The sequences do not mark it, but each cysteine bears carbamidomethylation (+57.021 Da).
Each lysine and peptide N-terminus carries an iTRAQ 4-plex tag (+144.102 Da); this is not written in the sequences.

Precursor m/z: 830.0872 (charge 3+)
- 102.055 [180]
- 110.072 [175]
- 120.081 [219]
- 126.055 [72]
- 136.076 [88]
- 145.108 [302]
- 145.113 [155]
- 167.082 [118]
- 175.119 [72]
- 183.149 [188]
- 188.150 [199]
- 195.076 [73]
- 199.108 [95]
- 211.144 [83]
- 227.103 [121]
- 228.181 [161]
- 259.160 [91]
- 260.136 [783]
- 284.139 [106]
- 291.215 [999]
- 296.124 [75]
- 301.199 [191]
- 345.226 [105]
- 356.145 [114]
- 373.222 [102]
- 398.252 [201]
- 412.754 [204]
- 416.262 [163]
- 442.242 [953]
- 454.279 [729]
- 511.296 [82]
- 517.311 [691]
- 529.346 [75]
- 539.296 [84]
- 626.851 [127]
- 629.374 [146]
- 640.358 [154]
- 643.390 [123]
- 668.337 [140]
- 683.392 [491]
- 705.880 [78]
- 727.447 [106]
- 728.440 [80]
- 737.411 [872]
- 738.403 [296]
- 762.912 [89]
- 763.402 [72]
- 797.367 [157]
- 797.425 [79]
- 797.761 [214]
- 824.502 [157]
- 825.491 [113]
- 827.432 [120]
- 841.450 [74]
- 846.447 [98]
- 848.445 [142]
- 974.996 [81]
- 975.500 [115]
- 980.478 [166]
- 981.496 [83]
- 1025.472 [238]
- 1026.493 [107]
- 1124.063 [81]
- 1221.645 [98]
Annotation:
291.215 y1
454.279 y2
640.358 y3
737.411 y4
626.851 y7^2
683.392 y8^2
260.136 b1
373.222 b2
848.445 y5-H2O
442.242 b3-H3PO4
539.296 b4-H3PO4
668.337 b5-H3PO4
762.912 b11-H3PO4^2
827.432 b12-H3PO4^2
345.226 a2
797.425 precursor-H3PO4^3
199.108 int PE-CO
227.103 int PE
284.139 int PW
356.145 int PEE
629.374 int LKNE
102.055 E immonium
136.076 Y immonium
145.108 tag ion
797.761 precursor-H3PO4^3 13C
Proposed peptide: DIS(ph)PEEIDLKNEPWYK - 0.99
Calculated monoisotopic mass: 2487.2300 Da
Mass error: +3.9 ppm
Explained intensity: 57%
Bonds covered: 8 of 15
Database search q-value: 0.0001
Protein: Sorbin and SH3 domain-containing protein 1 (Sorbs1, Q62417)
Location: 343-358
Neutral mass: 2487.240 Da
Order taken from the database: S3-D8, K10-E12

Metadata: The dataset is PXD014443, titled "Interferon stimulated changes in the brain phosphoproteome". Taxon: Mus musculus. Conditions of this sample: material: primary astrocytes; extract: singly phosphorylated peptides; fraction: 2. The digest was prepared with trypsin. Analysis was carried out on Q Exactive.